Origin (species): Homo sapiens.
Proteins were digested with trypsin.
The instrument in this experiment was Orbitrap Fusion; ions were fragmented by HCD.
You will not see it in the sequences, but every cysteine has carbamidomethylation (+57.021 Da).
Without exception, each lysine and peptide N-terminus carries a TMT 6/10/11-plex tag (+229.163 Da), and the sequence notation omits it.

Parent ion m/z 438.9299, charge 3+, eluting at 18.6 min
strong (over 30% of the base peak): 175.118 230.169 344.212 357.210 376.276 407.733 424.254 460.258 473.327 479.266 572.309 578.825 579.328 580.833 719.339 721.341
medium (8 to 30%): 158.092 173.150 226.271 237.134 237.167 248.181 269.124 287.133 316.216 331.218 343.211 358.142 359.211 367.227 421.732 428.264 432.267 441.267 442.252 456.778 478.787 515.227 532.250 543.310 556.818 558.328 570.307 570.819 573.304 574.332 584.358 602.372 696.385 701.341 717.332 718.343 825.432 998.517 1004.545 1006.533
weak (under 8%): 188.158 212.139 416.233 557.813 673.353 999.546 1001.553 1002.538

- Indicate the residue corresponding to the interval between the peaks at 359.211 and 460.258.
  The gap amounts to 101.047; the matching residue is threonine (T) at residue mass 101.048.

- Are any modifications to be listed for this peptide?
  No modification to report.

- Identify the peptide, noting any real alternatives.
  ETPREPK, 99%

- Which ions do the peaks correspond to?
  376.28 y1+, 473.33 y2+, 237.17 y2++, 602.37 y3+, 428.26 y5++, 478.79 y6++, 359.21 b1+, 460.26 b2+, 357.21 b4++, 421.73 b5++, 584.36 y3-H2O+, 442.25 b2-H2O+, 696.39 b4-NH3+, 825.43 b5-NH3+, 331.22 a1+, 432.27 a2+, 230.17 tag ion

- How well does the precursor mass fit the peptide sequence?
  Theoretical m/z = 438.9309, thus error = -2.3 ppm.

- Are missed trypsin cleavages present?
  The sequence shows 1: after R4.

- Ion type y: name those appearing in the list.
  y1, y2, y3, y5 and y6.

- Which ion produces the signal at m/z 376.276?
  m/z 376.276: y1+, the last residue (K), charge 1+.